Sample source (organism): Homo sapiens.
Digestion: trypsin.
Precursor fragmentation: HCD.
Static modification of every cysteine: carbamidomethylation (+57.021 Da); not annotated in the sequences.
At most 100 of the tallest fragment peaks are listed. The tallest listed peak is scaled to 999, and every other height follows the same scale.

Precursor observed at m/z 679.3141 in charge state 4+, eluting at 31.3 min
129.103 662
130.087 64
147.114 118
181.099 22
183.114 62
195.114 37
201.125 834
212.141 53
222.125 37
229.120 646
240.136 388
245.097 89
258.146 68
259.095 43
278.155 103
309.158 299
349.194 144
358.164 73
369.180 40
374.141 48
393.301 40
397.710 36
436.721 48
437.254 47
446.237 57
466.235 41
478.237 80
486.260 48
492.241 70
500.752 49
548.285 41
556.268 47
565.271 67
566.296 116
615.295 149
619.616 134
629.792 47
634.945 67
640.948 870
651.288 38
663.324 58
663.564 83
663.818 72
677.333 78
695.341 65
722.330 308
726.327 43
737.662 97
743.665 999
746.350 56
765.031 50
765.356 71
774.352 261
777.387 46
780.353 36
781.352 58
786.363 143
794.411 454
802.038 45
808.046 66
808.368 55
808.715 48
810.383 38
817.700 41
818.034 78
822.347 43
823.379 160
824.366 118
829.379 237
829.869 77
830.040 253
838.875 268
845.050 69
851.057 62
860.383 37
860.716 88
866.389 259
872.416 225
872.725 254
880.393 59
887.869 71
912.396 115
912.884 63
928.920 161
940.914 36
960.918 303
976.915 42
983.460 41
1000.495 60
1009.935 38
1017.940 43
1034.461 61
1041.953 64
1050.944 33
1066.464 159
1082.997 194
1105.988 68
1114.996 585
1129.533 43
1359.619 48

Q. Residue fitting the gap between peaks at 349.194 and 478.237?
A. Spacing 129.043 -> glutamate (E), residue mass 129.043.

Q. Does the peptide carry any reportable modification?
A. Yes. Reportable: oxidation on M9.

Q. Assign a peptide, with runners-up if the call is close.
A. VEEKPPNPM[+15.9949]EGMTEEQKEHEAMK
ID confidence: firm, 99%

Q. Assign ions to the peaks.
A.
129.103: y1-H2O
130.087: y1-NH3
147.114: y1
195.114: internal PP
201.125: a2
229.120: b2
240.136: internal EK-H2O
245.097: internal PM[+15.9949]
258.146: internal EK
259.095: internal EE
278.155: y2
309.158: internal PPN
349.194: y3
358.164: b3
374.141: internal PM[+15.9949]E
397.710: b7++
436.721: y7++
437.254: internal KPPN
446.237: b8++
478.237: y4
486.260: b4
492.241: y8-NH3++
500.752: y8++
556.268: y9-H2O++
565.271: y9++
615.295: y5
629.792: y10++
640.948: y16+++
726.327: y6-H2O
743.665: y19+++
774.352: y13++
777.387: b7-NH3
786.363: y20+++
794.411: b7
829.379: y21+++
829.869: y14-H2O++
838.875: y14++
880.393: y15-CH4SO++
912.396: y15++
928.920: y16-CH4SO++
960.918: y16++
1000.495: y8
1017.940: y17++
1034.461: y18-CH4SO++
1041.953: b18-NH3++
1066.464: y18++
1082.997: y19-CH4SO++
1105.988: y19-H2O++
1114.996: y19++
1129.533: y9

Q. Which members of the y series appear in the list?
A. y1, y2, y3, y4, y5, y7, y8, y9, y10, y13, y14, y15, y16, y17, y18, y19, y20 and y21.

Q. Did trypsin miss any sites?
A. No cut occurred after K17, so the count is 1.

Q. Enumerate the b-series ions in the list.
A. b2, b3, b4, b7 and b8.

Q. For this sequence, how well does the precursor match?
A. The calculated m/z comes out at 679.3081, for an error of +8.8 ppm.